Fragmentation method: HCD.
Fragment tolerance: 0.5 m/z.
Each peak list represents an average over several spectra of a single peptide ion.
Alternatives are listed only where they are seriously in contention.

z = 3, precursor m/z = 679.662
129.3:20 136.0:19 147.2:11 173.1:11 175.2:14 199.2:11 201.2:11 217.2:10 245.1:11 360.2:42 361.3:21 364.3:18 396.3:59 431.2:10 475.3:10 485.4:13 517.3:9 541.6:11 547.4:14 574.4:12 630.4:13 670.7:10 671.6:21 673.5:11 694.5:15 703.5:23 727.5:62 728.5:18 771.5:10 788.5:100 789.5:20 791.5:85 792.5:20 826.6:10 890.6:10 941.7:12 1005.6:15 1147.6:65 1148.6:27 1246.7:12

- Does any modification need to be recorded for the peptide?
  Yes, record oxidation on M13.

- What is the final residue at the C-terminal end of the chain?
  R = arginine.

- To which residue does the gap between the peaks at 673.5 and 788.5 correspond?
  It works out to 115.0, which fits aspartate (D) (residue mass 115.0).

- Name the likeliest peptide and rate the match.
  1) RSLQSTDPFDVPM[Oxidation]ADSVR	0.99

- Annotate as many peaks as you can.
  b7 at 788.5, y7 at 791.5, b10 at 1147.6, y7++ at 396.3, b10 isotope at 1148.6, y3 at 361.3, b7 isotope at 789.5, y7 isotope at 792.5, y6 at 694.5, y9 at 1005.6, y5 at 547.4, y1 at 175.2, b4 at 485.4, b11 at 1246.7, b10++ at 574.4, b6 at 673.5, b7-NH3 at 771.5, y8 at 890.6

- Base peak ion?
  The peak at m/z 788.5 is the ion b7, which here means the first 7 residues (RSLQSTD), charge 1+.

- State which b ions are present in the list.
  b4, b6, b7, b10 and b11.

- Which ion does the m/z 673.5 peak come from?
  m/z 673.5 = b6; the first 6 residues (RSLQST), charge 1+.

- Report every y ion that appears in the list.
  y1, y3, y5, y6, y7, y8 and y9.